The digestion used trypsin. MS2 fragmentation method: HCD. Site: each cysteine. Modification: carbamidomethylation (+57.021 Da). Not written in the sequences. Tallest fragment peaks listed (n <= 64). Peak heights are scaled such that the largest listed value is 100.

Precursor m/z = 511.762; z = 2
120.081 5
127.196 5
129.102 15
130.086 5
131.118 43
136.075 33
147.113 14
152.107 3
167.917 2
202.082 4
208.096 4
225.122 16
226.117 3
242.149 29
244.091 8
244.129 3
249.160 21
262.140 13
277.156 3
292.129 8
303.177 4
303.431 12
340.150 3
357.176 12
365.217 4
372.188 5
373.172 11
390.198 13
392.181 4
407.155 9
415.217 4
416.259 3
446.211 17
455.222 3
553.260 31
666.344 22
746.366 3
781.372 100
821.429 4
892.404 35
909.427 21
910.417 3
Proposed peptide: LQDLYQDK
Certainty: 99%
Mods: none; Calculated monoisotopic mass: 1021.5080 Da; Share of listed intensity explained: 81%; Backbone bonds with an ion: 7 of 7; Precursor neutral mass: 1021.509 Da; Order not fixed by the main ion series: none
Peak annotations: 781.372: y6 | 892.404: y7-17 | 136.075: immonium Y | 553.260: y4 | 242.149: b2 | 666.344: y5 | 249.160: internal LY-28 | 909.427: y7 | 446.211: y7-18(2+) | 225.122: b2-17 | 129.102: y1-18 | 147.113: y1 | 262.140: y2 | 390.198: y3 | 357.176: b3 | 373.172: y3-17 | 407.155: internal YQD | 244.091: internal QD | 292.129: internal YQ | 372.188: y3-18 | 130.086: y1-17 | 392.181: internal DLY | 244.129: y2-18 | 277.156: internal LY | 340.150: b3-17 | 455.222: y7(2+)